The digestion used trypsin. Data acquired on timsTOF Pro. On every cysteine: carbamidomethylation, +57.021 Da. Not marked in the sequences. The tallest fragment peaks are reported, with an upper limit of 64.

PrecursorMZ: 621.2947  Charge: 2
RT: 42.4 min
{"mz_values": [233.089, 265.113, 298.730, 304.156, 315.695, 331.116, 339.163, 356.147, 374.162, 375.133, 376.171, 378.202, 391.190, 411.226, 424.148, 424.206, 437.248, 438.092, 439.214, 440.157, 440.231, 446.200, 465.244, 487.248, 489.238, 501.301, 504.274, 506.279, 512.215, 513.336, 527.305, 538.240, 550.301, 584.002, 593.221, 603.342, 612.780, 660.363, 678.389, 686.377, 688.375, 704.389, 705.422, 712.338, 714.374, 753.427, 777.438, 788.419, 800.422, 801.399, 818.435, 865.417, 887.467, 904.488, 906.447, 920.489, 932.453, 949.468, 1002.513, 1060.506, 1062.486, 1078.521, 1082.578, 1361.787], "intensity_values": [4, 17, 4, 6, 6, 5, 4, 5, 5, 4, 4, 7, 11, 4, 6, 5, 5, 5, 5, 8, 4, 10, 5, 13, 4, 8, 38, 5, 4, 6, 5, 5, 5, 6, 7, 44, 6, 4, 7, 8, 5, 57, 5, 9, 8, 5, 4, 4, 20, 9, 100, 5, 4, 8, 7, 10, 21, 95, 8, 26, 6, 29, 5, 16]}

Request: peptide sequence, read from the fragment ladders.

Taking the precursor at m/z 621.2947 with its charge of 2+, we get a neutral mass of 1240.575 Da.

y series from the C-terminal end, starting value H2O + H+ (19.018):
y2 304.156: +285.138 = perhaps E + R, or V + W (order unknown)
y3 391.190: +87.034 = S
y4 504.274: +113.084 = L/I
y5 603.342: +99.068 = V
y6 704.389: +101.047 = T
y7 818.435: +114.046 = N
y8 949.468: +131.033 = M
y9 1078.521: +129.053 = E
From the end of the y ladder to the whole peptide (MH+): 163.06 = Y

From these steps alone: YEMNTVLS[gap 285.138]. L is written for L/I.

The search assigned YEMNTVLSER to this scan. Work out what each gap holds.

The gap of 285.138 is ER, calculated 285.144.
Whole peptide: calculated 1240.576 Da, measured 1240.575.

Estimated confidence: firm, 99%
Peak assignments: [(265.113, "a2"), (304.156, "y2"), (374.162, "y3-NH3"), (375.133, "int EMN"), (391.190, "y3"), (424.148, "b3"), (446.200, "int MNTV"), (487.248, "y4-NH3"), (504.274, "y4"), (603.342, "y5"), (612.780, "parent-NH3²⁺"), (686.377, "y6-H2O"), (704.389, "y6"), (800.422, "y7-H2O"), (801.399, "y7-NH3"), (818.435, "y7"), (932.453, "y8-NH3"), (949.468, "y8"), (1060.506, "y9-H2O"), (1078.521, "y9")]